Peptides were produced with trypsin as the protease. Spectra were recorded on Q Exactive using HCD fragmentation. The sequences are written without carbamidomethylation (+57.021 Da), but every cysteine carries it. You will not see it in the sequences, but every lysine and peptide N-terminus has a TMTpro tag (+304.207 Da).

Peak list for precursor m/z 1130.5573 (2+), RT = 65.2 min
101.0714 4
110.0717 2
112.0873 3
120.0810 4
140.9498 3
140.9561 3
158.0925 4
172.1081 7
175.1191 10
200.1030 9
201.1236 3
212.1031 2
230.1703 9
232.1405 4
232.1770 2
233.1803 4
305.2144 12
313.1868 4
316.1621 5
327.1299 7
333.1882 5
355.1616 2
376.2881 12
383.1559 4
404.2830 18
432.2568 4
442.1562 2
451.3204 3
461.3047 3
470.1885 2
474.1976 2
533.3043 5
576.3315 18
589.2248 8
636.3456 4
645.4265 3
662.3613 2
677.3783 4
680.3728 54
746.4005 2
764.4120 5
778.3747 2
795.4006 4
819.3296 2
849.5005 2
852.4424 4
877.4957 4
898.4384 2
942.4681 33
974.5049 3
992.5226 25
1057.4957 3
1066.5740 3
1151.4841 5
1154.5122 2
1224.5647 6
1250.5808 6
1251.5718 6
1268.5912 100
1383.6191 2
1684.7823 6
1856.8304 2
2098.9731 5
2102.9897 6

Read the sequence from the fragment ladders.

Since the precursor at m/z 1130.5573 has charge 2+, its neutral mass is 2259.100 Da.

Series: y; read from: C-terminus; start: water plus a proton (19.018):
y1 175.1191: +156.1013 = R
y2 232.1405: +57.0214 = G
y3 333.1882: +101.0477 = T
y4 432.2568: +99.0686 = V
y5 533.3043: +101.0475 = T
y6 680.3728: +147.0685 = F
y7 795.4006: +115.0278 = D
y8 942.4681: +147.0675 = F
y9 1057.4957: +115.0276 = D
y11 1268.5912: +211.0955 = a gap consistent with N + P
y12 1383.6191: +115.0279 = D
y(n) 1684.7823: +301.1632 = an unread stretch
y(n) 1856.8304: +172.0481 = a gap consistent with D + G
Last y ion to MH+: 403.28 = V with the terminal +304.21

b series, reading in from the N-terminus, initial value a proton (1.007):
b1 404.2830: +403.2757 = V with the terminal +304.21
b2 461.3047: +57.0217 = G
b3 576.3315: +115.0268 = D
b4 677.3783: +101.0468 = T
b5 764.4120: +87.0337 = S
b6 877.4957: +113.0837 = L/I
b7 992.5226: +115.0269 = D

Sequence with mass gaps: VGDTSLD[211.0955 Da]DFDFTVTGR. Any L could be I.

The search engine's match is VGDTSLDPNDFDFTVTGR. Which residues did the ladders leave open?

211.0955 Da is PN, whose residues add up to 211.096.
Calculated mass 2259.098 Da; observed 2259.100 Da.

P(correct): 99%
Ions assigned: 112.0873 -> immonium R-NH3; 120.0810 -> immonium F; 158.0925 -> y1-NH3; 175.1191 -> y1; 201.1236 -> int(SL); 212.1031 -> int(PN); 232.1405 -> y2; 305.2144 -> whole tag; 316.1621 -> y3-NH3; 327.1299 -> int(DPN); 333.1882 -> y3; 376.2881 -> a1; 404.2830 -> b1; 432.2568 -> y4; 442.1562 -> int(DPND); 461.3047 -> b2; 474.1976 -> int(PNDF); 533.3043 -> y5; 576.3315 -> b3; 589.2248 -> int(PNDFD); 662.3613 -> y6-H2O; 677.3783 -> b4; 680.3728 -> y6; 746.4005 -> b5-H2O; 764.4120 -> b5; 778.3747 -> y7-NH3; 795.4006 -> y7; 849.5005 -> a6; 877.4957 -> b6; 942.4681 -> y8; 974.5049 -> b7-H2O; 992.5226 -> b7; 1057.4957 -> y9; 1154.5122 -> y10-NH3; 1250.5808 -> y11-H2O; 1251.5718 -> y11-NH3; 1268.5912 -> y11; 1383.6191 -> y12; 1684.7823 -> y15; 1856.8304 -> y17